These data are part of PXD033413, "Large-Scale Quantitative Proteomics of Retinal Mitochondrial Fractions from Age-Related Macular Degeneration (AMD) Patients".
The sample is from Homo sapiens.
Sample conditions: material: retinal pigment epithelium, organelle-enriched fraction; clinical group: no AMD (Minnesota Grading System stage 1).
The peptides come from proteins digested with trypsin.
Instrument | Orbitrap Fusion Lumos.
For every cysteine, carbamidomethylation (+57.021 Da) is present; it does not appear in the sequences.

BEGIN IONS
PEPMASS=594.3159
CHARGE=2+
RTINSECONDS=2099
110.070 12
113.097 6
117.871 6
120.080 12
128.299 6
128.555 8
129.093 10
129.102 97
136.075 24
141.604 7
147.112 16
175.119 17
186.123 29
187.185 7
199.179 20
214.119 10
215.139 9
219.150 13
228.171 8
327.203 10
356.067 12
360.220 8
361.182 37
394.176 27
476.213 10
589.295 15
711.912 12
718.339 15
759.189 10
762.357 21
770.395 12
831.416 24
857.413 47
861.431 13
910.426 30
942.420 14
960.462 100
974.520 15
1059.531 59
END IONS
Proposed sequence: KVELELDGER [99%]
Modifications: none | Elemental formula: C50H86N14O19 | Error: -1.8 ppm | Cleavages seen: 8 of 9 | Source protein: Diacylglycerol kinase epsilon (DGKE, P52429) | Protein positions: 426-435 | Species: Homo sapiens | Neutral mass: 1186.617 Da
Assigned peaks: y1 at 175.119; b2 at 228.171; y3 at 361.182; y4 at 476.213; y5 at 589.295; y6 at 718.339; y7 at 831.416; y8 at 960.462; y9 at 1059.531